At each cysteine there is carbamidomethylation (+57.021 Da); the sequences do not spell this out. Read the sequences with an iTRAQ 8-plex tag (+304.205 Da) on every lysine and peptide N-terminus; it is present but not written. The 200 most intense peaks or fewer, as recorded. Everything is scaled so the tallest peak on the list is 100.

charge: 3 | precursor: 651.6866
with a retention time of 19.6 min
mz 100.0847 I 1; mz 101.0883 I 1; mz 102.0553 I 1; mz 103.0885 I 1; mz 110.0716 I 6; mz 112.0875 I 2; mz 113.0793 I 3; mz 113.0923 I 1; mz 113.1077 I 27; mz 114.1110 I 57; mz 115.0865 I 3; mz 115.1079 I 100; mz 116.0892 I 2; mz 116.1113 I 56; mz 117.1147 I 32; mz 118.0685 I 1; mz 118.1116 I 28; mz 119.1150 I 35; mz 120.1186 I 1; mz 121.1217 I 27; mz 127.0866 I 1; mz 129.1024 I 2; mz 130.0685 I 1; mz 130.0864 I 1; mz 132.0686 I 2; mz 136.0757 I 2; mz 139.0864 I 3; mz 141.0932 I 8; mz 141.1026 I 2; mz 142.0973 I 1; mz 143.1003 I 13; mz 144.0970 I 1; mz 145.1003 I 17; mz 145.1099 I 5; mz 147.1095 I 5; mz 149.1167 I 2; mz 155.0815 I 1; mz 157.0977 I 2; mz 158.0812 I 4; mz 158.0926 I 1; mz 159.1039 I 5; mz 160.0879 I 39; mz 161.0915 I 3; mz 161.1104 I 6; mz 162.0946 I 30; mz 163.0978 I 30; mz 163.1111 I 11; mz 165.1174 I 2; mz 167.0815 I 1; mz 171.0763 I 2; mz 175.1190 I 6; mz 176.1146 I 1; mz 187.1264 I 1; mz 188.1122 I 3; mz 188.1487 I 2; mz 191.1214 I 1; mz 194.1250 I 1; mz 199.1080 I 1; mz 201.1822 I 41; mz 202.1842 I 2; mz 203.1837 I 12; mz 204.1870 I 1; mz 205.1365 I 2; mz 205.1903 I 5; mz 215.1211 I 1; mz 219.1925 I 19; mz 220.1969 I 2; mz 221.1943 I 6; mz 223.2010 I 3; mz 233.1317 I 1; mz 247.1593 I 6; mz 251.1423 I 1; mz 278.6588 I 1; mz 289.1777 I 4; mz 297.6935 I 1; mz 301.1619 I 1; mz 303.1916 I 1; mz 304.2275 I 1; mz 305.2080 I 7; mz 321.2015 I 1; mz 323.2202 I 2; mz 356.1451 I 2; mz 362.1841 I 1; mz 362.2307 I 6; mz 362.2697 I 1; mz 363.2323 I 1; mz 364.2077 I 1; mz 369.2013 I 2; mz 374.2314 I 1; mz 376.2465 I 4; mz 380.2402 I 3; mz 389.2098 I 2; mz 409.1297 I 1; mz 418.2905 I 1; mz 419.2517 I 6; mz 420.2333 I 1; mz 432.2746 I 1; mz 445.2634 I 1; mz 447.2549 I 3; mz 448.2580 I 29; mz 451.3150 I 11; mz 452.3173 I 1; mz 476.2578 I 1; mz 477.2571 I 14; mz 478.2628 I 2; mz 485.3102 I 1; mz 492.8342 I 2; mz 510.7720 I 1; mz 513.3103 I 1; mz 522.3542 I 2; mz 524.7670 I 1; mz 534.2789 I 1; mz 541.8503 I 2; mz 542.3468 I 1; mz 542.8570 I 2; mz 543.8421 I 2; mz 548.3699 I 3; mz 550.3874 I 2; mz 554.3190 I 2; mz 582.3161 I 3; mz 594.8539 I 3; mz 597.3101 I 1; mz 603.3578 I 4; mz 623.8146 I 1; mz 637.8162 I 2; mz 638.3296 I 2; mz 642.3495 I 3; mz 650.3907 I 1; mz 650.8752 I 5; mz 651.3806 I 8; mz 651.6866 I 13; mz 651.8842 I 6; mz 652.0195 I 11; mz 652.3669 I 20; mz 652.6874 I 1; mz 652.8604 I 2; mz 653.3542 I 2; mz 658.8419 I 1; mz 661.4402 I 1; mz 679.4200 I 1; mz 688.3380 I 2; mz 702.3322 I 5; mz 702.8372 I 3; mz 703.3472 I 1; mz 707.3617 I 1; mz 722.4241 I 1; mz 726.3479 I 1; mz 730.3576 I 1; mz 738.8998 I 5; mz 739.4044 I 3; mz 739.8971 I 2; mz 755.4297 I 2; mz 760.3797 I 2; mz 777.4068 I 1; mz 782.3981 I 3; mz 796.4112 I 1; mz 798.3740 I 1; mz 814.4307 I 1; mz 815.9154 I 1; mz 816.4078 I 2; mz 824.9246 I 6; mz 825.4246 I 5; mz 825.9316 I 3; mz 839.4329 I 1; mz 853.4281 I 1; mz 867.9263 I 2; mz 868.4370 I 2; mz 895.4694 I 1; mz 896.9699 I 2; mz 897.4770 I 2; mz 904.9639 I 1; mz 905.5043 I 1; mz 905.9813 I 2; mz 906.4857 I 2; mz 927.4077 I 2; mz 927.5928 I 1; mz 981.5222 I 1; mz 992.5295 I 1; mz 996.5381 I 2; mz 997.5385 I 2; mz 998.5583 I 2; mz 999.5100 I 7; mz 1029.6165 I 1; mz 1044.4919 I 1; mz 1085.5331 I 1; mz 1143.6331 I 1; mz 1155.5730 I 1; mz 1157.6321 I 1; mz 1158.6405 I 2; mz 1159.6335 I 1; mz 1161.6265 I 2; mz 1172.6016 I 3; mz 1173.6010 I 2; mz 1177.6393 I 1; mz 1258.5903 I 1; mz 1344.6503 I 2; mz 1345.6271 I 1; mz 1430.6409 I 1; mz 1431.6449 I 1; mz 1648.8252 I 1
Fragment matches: 451.3150 [y1], 550.3874 [y2], 679.4200 [y3], 905.5043 [y5], 738.8998 [y11^2+], 796.4112 [y12^2+], 362.2307 [b1], 477.2571 [b2], 534.2789 [b3], 777.4068 [b5], 389.2098 [b5^2+], 524.7670 [b8^2+], 637.8162 [b10^2+], 702.3322 [b11^2+], 1158.6405 [y8-18], 760.3797 [b5-17], 651.6866 [precursor^3+], 102.0553 [imm(E)], 112.0875 [imm(R-17)], 305.2080 [tag ion], 113.1077 [reporter ion], 114.1110 [reporter ion], 115.1079 [reporter ion], 116.1113 [reporter ion], 117.1147 [reporter ion], 118.1116 [reporter ion], 119.1150 [reporter ion], 120.1186 [reporter ion], 121.1217 [reporter ion], 363.2323 [b1 iso1], 452.3173 [y1 iso1], 478.2628 [b2 iso1], 652.0195 [precursor^3+ iso1], 702.8372 [b11^2+ iso1], 739.4044 [y11^2+ iso1]
What it could be:
#1 GN[Deamidated]GSRPSSPEEVK (toss-up, 45%)
#2 none of these (toss-up, 55%)
Precursor neutral mass: 1952.038 Da

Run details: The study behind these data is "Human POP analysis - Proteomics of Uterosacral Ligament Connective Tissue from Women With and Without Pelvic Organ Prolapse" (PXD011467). Material from Homo sapiens was analysed. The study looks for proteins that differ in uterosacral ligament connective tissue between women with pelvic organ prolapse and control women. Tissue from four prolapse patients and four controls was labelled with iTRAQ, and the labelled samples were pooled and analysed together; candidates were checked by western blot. Recorded for this sample: material: uterosacral ligament connective tissue. Cleavage enzyme: trypsin. Instrument for these spectra: Q Exactive.